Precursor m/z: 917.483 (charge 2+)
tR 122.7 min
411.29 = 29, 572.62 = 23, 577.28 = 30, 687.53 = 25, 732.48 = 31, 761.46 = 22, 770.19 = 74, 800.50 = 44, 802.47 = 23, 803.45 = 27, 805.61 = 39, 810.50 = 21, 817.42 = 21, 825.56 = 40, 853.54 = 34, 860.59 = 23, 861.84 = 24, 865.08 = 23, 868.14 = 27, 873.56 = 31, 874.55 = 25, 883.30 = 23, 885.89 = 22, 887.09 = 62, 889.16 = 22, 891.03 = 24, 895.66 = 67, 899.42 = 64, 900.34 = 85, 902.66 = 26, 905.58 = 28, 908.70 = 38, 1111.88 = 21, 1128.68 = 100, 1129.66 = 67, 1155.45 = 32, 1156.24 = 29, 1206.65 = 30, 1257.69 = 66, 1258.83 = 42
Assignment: [Gln->pyro-Glu]-QIAPAIEPSNGVDIIDAK
Est. probability: 0.90
Elemental formula: C81H132N20O28; Calculated monoisotopic mass: 1832.9520 Da; Explained intensity: 32%; Bonds covered: 5 of 17; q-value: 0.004; Protein's organism: Staphylococcus aureus; Neutral mass: 1832.951 Da
Annotated peaks:
m/z 577.28: b6
m/z 770.19: y15(2+)
m/z 803.45: b8
m/z 805.61: y16(2+)
m/z 908.70: p-H2O(2+)
m/z 1128.68: y11
m/z 1129.66: y11 iso1
m/z 1257.69: y12
m/z 1258.83: y12 iso1

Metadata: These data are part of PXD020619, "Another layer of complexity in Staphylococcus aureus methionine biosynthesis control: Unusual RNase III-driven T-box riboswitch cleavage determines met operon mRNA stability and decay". The material is from Staphylococcus aureus subsp. aureus str. Newman. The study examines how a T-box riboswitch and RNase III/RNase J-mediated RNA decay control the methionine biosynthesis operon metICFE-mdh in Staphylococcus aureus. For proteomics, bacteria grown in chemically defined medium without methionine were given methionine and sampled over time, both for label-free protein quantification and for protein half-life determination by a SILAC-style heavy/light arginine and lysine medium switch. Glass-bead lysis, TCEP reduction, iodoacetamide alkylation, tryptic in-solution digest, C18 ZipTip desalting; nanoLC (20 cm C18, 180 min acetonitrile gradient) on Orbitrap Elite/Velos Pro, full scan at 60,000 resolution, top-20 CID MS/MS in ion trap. Sample conditions: strain: Newman; material: cells; medium: chemically defined medium without methionine; treatment: methionine addition after methionine deprivation; dose: 10 mM methionine; time: 60 min after methionine addition; method: Orbitrap Elite, label-free. Enzymatic digestion was performed using trypsin. Fragmentation type: CID. Fragments were measured at unit resolution, so match them within 0.5 m/z.